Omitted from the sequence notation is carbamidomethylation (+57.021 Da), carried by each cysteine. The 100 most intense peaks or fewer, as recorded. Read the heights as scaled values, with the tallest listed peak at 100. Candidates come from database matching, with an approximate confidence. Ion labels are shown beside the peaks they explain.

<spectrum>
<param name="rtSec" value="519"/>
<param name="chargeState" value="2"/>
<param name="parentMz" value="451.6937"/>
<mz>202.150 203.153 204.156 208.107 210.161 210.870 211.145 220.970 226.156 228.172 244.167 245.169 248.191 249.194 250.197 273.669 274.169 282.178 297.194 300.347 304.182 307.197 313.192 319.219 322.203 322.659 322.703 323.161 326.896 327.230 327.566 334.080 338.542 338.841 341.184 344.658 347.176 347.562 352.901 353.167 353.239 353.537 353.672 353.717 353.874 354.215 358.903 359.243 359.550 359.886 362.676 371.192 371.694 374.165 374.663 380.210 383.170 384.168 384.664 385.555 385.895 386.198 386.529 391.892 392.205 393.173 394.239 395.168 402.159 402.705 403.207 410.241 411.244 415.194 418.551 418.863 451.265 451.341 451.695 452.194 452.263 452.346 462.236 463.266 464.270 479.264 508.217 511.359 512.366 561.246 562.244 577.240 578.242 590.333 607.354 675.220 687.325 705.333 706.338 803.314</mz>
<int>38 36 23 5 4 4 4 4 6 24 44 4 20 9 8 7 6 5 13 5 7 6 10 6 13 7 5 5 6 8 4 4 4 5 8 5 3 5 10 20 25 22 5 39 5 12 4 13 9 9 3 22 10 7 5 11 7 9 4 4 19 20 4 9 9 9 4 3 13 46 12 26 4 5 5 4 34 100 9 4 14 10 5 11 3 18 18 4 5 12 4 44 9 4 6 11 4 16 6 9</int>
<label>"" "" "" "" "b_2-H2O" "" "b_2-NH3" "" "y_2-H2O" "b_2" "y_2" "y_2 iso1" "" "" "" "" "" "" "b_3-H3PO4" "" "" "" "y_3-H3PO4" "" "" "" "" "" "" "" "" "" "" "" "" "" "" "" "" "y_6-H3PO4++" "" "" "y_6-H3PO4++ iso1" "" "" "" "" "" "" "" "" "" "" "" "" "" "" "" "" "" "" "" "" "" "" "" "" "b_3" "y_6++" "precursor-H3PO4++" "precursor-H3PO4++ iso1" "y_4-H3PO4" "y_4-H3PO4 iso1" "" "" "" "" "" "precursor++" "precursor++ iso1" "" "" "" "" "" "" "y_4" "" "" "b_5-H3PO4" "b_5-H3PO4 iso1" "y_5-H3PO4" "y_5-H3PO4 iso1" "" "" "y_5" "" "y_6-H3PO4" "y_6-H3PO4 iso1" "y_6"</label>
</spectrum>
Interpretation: VKS(ph)PS(ph)PK (0.99)
Modifications: phosphorylation on S3 and phosphorylation on S5 | Chemical formula: C33H61N9O16P2 | Monoisotopic mass: 901.3712 Da | Precursor error: +1.9 ppm | Matched intensity: 32% | Cleavages seen: 4 of 6 | Source protein: U2 snRNP-associated SURP motif-containing protein (U2SURP, O15042) | Residues: 944-950 | Taxon: Homo sapiens

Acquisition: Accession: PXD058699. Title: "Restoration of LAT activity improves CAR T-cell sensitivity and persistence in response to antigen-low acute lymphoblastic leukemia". Sample species: Homo sapiens. The proteins were cleaved with trypsin. These are HCD spectra acquired on Q Exactive HF-X.